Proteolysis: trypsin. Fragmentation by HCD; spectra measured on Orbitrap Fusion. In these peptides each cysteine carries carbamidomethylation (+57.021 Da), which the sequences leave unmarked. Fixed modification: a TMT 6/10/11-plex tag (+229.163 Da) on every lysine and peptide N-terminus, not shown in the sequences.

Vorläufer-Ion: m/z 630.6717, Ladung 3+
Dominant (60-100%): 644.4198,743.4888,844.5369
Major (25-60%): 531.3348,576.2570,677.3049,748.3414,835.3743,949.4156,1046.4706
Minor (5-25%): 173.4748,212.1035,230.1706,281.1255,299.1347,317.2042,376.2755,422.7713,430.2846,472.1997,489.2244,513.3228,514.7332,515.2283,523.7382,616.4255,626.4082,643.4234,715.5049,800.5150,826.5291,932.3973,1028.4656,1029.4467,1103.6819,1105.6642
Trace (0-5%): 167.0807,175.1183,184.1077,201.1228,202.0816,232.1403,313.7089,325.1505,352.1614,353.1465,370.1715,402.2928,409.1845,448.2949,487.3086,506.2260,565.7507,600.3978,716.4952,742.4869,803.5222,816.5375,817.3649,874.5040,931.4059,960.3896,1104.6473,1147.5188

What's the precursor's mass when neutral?
Computed: 1888.993 Da. Method: (m/z − 1.00728) × 3.

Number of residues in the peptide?
16 residues in total.

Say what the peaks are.
y1 +R 175.1183, y2 +G 232.1403, y4 +PC 489.2244, y5 +S 576.2570, y6 +T 677.3049, y7 +A 748.3414, y8 +S 835.3743, y9 +N 949.4156, y10 +P 1046.4706, y10++ 523.7382, y11 +T 1147.5188, b1 +S 317.2042, b2 +I 430.2846, b3 +T 531.3348, b4 +L 644.4198, b5 +V 743.4888, b6 +T 844.5369, y4-NH3 472.1997, y8-H2O 817.3649, y8-H2O++ 409.1845, y9-H2O 931.4059, y9-NH3 932.3973, y10-H2O 1028.4656, y10-NH3 1029.4467, y10-H2O++ 514.7332, y10-NH3++ 515.2283, y11-NH3++ 565.7507, b3-H2O 513.3228, b4-H2O 626.4082, b6-H2O 826.5291, a2 402.2928, a4 616.4255, a6 816.5375, int PN-CO 184.1077, int VT 201.1228, int NS 202.0816, int PN 212.1035, int PNS-H2O 281.1255, int PNS 299.1347, int PNSA 370.1715, intact tag 230.1706

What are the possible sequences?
{"SITLVTPNSATSPCGR": "almost certain"}

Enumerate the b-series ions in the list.
b1, b2, b3, b4, b5 and b6.

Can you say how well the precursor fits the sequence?
The theoretical m/z is 630.6699, which gives an error of +2.8 ppm.